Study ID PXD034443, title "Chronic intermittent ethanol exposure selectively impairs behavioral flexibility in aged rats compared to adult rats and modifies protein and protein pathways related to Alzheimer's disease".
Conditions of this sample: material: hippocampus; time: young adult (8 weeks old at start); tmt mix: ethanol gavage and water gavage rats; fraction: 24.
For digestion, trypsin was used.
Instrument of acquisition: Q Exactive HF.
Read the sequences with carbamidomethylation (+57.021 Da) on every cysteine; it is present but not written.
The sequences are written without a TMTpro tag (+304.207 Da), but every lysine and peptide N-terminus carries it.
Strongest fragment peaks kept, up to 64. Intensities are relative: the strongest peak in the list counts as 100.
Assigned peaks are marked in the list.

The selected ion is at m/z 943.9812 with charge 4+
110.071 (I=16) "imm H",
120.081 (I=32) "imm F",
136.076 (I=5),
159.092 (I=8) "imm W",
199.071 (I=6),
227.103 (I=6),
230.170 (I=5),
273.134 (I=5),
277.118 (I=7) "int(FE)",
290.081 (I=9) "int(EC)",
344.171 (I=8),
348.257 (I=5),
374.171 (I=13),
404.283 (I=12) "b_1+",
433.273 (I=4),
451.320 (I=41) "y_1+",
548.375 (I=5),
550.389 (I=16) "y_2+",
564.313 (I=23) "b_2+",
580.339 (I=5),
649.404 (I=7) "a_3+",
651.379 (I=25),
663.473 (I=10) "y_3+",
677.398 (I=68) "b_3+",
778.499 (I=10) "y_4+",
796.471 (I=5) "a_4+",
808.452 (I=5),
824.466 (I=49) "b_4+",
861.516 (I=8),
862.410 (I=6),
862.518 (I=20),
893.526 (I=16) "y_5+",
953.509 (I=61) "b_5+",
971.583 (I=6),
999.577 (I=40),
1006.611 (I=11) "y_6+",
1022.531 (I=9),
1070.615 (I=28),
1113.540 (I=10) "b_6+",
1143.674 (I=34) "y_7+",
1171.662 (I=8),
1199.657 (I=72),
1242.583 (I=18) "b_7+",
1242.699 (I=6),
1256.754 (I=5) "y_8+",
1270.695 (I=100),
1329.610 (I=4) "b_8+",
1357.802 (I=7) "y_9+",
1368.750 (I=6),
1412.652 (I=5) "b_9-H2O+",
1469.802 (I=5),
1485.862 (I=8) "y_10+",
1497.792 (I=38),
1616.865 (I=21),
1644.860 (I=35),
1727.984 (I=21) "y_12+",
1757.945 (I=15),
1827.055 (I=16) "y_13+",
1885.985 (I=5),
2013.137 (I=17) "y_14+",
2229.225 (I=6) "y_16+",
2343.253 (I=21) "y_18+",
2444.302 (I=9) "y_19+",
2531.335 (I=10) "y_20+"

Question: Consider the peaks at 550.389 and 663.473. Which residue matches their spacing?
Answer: Peak-to-peak difference 113.084; matches leucine or isoleucine (L/I), residue mass 113.084.

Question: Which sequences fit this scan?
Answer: VCIFECESTGGSEWVLEQTIHLDDLVK
Assignment confidence: confident
Could also be: nothing close